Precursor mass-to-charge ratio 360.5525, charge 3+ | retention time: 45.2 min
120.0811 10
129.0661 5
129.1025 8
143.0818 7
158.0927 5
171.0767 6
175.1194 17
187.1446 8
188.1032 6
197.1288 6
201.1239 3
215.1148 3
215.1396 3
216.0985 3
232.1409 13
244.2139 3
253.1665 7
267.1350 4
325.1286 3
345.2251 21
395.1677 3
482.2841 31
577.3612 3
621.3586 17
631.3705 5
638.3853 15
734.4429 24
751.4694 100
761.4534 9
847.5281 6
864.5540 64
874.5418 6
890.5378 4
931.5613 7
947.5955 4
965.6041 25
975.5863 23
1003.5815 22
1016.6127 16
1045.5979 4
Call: NTILRHLGR, probability 0.99
PTMs: none
Theoretical neutral mass: 1078.6360 Da
Error: -0.3 ppm
Bonds covered: 8 of 8
Measured neutral mass: 1078.636 Da
Fragment ions:
y1	175.1194
y2	232.1409
y3	345.2251
y4	482.2841
y5	638.3853
y6	751.4694
y7	864.5540
y8	965.6041
b2	216.0985
y1-17	158.0927
y2-17	215.1148
y5-17	621.3586
y6-17	734.4429
y7-17	847.5281
y8-18	947.5955
a2	188.1032
TI-28 internal	187.1446
TI-18 internal	197.1288
TI internal	215.1396

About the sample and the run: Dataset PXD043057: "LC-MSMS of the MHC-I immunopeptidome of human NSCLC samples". Source organism: Homo sapiens. The sample: material: lung tumor tissue; clinical group: non-small cell lung carcinoma; extract: MHC class I immunoprecipitation (W6/32), eluted peptides. No digest: the peptides were measured without adding a protease. Acquisition was done on orbitrap.